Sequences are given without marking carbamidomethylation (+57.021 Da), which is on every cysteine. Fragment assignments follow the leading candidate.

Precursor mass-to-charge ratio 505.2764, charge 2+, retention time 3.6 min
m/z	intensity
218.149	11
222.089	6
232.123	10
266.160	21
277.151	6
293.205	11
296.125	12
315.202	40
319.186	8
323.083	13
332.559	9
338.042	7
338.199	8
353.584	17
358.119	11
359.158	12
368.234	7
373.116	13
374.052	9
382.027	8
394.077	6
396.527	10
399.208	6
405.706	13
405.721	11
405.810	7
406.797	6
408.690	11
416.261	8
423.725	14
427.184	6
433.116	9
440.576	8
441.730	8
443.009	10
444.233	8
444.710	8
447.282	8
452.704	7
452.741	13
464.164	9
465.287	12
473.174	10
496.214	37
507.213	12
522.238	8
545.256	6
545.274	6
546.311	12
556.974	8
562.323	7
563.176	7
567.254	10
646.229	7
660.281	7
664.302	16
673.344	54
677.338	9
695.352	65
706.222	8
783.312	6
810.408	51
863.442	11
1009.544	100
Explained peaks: 218.149: y2 +AK; 315.202: y3 +P; 545.256: y5 +DD; 673.344: y6 +K; 810.408: y7 +H; 405.706: y7^2+; 465.287: b4; 695.352: b6 +DD; 863.442: b8 +PA; 319.186: b3-H2O; 447.282: b4-H2O; 677.338: b6-H2O; 1009.544: precursor; 496.214: HKDD internal
Rank 1: AKHKDDPAK
Estimated confidence: very high, 99%
Modified residues: none | Formula: C43H72N14O14 | Matched intensity: 48% | Bond coverage: 6 of 8 | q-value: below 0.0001 | Protein: Membrane protein insertase YidC (yidC, B8H1E8) | Observed mass: 1008.538 Da | Order not shown by the fragments: A1-K2

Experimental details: Sample: Caulobacter vibrioides NA1000. Recorded for this sample: strain: NA1000; material: whole cells. The digestion used trypsin. Instrument | timsTOF Pro.